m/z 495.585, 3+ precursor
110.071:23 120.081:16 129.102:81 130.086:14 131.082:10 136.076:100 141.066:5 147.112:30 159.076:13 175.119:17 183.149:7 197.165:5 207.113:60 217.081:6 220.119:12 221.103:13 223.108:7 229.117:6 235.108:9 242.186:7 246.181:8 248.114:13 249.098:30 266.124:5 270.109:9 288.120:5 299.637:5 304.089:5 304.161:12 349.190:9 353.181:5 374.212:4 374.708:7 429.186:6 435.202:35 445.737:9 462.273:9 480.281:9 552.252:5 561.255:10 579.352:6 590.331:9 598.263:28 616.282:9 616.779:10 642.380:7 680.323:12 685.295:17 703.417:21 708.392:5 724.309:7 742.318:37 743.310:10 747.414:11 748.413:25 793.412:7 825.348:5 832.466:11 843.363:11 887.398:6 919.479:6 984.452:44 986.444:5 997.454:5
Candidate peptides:
1) IKIDTATGSYMER [99%]
PTMs: none
Molecular formula: C63H105N17O22S
Calculated mass: 1483.7341 Da
Explained intensity: 30%
Cleavages seen: 8 of 12
Observed mass: 1483.733 Da
Order not fixed by the main ion series: I1-K2, I3-A6
Ion assignments: 136.076 = Imm-Y, 175.119 = y_1, 242.186 = b_2, 299.637 = y_4++, 304.161 = y_2, 435.202 = y_3, 598.263 = y_4, 642.380 = b_6, 685.295 = y_5, 724.309 = y_6-H2O, 742.318 = y_6, 825.348 = y_7-H2O, 843.363 = y_7
Likely also present: ASELQIAMK, charge 2, m/z 495.77; its peaks: 147.112 = y_1, 159.076 = b_2, 288.120 = b_3, 349.190 = y_3, 462.273 = y_4, 590.331 = y_5, 703.417 = y_6

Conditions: The sample comes from Maribacter sp. MAR_2009_72. Experimental condition: strain: MAR_2009_72 (DSM 29384); material: cells; medium: HaHa_100V with 0.3 g/L casamino acids; treatment: galactose; dose: 2 g/L; time: harvest at OD600 0.25. Proteins were cut into peptides with trypsin. The mass spectrometer used was Q Exactive HF, with HCD as the fragmentation method.